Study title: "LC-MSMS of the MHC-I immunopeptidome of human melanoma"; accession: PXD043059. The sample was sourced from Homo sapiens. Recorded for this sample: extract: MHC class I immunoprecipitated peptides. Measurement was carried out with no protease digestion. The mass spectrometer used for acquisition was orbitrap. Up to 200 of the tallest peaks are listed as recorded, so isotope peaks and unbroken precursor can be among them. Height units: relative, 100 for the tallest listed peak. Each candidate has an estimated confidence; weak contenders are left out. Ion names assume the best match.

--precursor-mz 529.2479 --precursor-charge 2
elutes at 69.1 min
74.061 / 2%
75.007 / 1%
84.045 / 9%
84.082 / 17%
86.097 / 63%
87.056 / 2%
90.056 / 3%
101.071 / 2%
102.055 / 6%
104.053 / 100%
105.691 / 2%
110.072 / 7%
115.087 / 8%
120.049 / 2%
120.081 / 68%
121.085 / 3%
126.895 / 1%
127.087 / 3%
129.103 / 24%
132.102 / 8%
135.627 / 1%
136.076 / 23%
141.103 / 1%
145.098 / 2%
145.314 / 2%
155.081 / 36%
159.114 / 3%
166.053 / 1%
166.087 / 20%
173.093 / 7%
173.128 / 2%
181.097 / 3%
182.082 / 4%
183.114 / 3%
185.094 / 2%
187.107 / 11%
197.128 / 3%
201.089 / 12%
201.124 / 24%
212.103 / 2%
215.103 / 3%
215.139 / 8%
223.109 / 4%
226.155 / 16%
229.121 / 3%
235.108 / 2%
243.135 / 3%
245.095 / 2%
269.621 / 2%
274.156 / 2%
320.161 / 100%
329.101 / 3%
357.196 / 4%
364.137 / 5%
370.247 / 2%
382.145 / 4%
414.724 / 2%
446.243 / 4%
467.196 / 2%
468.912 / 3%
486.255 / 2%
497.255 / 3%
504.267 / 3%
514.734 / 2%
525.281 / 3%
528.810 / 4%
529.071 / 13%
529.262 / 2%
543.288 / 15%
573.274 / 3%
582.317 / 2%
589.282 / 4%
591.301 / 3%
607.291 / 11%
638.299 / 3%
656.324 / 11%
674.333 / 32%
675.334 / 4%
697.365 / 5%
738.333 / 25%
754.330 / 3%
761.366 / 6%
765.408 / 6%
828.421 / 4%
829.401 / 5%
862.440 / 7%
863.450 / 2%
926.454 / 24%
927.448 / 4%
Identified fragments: 84.082 [immonium K-NH3]; 104.053 [immonium M]; 120.081 [immonium F]; 121.085 [immonium F+i]; 127.087 [int(PG-CO)]; 155.081 [int(PG)]; 166.087 [y1]; 223.109 [y2]; 226.155 [int(PK)]; 235.108 [int(FS)]; 245.095 [int(M(+15.99)P)]; 320.161 [y3]; 357.196 [b3]; 382.145 [int(FSM(+15.99))]; 467.196 [y4]; 486.255 [b4-H2O]; 504.267 [b4]; 591.301 [b5]; 607.291 [int(PKFSM(+15.99))]; 674.333 [b6-CH4SO]; 675.334 [b6-CH4SO+i]; 738.333 [b6]; 829.401 [y7]; 926.454 [y8]
Leading candidate: MPKFSM(+15.99)PGF 0.99
Molecular formula: C49H72N10O12S2
Error: +3.8 ppm
Share of listed intensity explained: 56%
Bond coverage: 8 of 8
From protein: Neuroblast differentiation-associated protein AHNAK (AHNAK, Q09666)
Organism: Homo sapiens